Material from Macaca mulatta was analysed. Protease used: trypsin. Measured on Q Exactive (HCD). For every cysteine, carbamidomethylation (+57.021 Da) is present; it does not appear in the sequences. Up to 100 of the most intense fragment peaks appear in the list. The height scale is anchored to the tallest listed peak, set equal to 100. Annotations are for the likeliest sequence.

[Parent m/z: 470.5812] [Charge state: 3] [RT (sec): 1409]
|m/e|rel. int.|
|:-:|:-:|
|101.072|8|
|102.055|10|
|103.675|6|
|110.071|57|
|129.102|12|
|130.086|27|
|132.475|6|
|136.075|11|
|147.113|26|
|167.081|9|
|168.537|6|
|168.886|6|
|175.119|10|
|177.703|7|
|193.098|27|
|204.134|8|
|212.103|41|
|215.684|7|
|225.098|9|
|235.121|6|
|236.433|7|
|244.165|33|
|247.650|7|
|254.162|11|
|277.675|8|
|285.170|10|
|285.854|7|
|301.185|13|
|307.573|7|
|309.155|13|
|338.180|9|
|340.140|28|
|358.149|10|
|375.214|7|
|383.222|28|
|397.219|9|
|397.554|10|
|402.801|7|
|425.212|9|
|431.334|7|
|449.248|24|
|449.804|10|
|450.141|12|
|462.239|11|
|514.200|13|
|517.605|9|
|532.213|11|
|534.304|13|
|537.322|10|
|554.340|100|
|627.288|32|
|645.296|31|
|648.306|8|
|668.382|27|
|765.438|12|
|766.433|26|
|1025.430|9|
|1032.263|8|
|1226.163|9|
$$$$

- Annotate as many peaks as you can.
    110.071 imm(H)
  129.102 y1-18
  130.086 y1-17
  136.075 imm(Y)
  147.113 y1
  193.098 a2
  204.134 y2
  212.103 internal PN
  225.098 internal HS
  254.162 internal PR
  277.675 y5^2
  301.185 y3
  309.155 internal PNP
  340.140 b3-18
  358.149 b3
  383.222 y7^2
  397.219 y11^3
  397.554 y11^3 13C
  425.212 internal HSSL
  514.200 b5-18
  532.213 b5
  554.340 y5
  627.288 b6-18
  645.296 b6
  668.382 y6
  765.438 y7

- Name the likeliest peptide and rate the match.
  GYHSSLPNPRPGK
Confidence: 0.99
Not ruled out: none in contention